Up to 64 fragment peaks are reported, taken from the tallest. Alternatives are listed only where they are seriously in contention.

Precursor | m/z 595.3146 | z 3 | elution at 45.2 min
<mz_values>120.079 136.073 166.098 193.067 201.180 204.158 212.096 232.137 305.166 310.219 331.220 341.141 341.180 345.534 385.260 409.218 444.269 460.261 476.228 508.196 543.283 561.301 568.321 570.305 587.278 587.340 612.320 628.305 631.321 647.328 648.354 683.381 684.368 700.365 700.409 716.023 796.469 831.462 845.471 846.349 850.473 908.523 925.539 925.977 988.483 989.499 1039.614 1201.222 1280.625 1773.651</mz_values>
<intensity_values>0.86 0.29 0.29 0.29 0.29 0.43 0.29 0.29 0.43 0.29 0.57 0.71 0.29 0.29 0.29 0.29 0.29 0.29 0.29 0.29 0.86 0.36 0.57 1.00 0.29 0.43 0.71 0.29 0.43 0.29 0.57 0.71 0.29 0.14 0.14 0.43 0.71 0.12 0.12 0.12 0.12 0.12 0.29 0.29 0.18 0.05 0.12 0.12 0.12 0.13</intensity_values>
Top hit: [+144.1021]-SVETSPNELLTFFR
Confidence: 90%
Molecular formula: C78[13C]3H126N19[15N]O25 | Monoisotopic mass: 1782.9274 Da | Mass error: -3.0 ppm | Explained intensity: 37% | Backbone bonds with an ion: 6 of 13 | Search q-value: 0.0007 | Protein match: pyruvate dehydrogenase (acetyl-transferring) (COLO4_36275, A0A1R3GA95) | Measured neutral mass: 1782.922 Da | Order taken from the database: V2-E3, S5-E8, T11-R14
Peak labels: 570.305 = y4; 683.381 = y5; 796.469 = y6; 612.320 = y10^2+; 232.137 = b1; 460.261 = b3; 561.301 = b4; 988.483 = b8; 305.166 = y2-NH3; 543.283 = b4-H2O; 120.079 = imm(F)

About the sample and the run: Taxonomy: Corchorus olitorius. The study asks how the extracellular matrix (cell wall) proteome of jute seedlings changes over time after infection with the stem rot fungus Macrophomina phaseolina. An uninfected control and samples taken at 24, 48 and 96 hours post infection were labelled with iTRAQ 4-plex, pooled, split by SCX into eight fractions and analysed by LC-MS/MS, with four biological replicates described. The sample: run type: fraction series; material: seedling extracellular matrix; extract: CaCl2-extracted cell wall proteins; itraq mix: uninfected control (114), Macrophomina phaseolina infected 24 h (115), 48 h (116), 96 h (117); fraction: SCX fraction 4. Digestion enzyme: trypsin. Data were collected on TripleTOF 6600.